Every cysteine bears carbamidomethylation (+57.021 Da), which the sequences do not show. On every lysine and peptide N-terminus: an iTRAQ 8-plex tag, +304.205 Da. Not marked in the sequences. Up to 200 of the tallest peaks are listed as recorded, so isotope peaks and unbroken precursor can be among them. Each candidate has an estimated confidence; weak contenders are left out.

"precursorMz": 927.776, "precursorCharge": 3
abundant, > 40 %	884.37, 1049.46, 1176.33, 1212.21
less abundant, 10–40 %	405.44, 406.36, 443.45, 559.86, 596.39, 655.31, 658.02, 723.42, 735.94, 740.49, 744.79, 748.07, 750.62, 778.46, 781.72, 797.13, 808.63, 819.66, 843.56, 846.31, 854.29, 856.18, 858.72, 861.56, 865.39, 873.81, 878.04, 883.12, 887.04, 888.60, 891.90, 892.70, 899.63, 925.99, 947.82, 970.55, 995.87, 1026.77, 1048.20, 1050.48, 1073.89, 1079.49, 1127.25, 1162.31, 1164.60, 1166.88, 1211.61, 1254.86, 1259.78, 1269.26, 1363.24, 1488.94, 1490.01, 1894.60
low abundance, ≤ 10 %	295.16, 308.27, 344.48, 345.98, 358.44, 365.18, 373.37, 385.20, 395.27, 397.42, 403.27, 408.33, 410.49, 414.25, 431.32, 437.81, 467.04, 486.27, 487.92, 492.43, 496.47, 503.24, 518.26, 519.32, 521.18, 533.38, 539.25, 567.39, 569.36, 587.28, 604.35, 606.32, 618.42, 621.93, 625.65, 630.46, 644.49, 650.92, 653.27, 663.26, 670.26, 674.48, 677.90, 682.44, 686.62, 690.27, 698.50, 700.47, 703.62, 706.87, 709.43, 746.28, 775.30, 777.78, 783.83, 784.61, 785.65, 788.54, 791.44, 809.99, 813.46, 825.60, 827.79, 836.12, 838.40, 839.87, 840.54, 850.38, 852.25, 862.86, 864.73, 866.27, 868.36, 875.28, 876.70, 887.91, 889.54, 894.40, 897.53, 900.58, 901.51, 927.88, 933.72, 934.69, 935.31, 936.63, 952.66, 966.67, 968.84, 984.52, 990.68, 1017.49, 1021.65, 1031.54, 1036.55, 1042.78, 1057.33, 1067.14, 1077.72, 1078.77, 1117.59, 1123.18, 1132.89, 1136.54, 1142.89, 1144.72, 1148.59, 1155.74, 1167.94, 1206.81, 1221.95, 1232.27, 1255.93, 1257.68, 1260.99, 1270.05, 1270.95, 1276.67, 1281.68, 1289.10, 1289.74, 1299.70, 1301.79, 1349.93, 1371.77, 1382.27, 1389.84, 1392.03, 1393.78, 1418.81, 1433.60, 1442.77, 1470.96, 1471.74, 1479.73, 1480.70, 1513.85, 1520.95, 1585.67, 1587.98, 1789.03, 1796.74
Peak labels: 431.32 is y4 | 791.44 is y7 | 888.60 is y8 | 1164.60 is y10 | 533.38 is b2 | 1488.94 is b10 | 744.79 is b10²⁺ | 873.81 is b12²⁺ | 947.82 is b13²⁺ | 995.87 is b14²⁺ | 1176.33 is b17²⁺ | 1211.61 is b18²⁺ | 1269.26 is b19²⁺ | 1017.49 is y9-H2O | 735.94 is b10-H2O²⁺ | 889.54 is y8 iso1 | 1490.01 is b10 iso1
Match: DIETFYNTTVEEM(ox)PM(ox)NVADLI
Confidence: medium
Measured neutral mass: 2780.306 Da

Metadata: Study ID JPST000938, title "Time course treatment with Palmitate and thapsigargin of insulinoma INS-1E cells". The sample was sourced from Rattus rattus. Proteins digested, iTRAQ 8-plex labelled, pooled, fractionated by liquid chromatography (fractions each run separately), analysed by LC-MS/MS on LTQ Orbitrap Velos. Sample details: material: INS-1E insulinoma cells; strain: INS-1E. enzyme=trypsin. Data were collected with CID fragmentation on LTQ Orbitrap Velos. Fragments were measured at unit resolution, so match them within 0.5 m/z.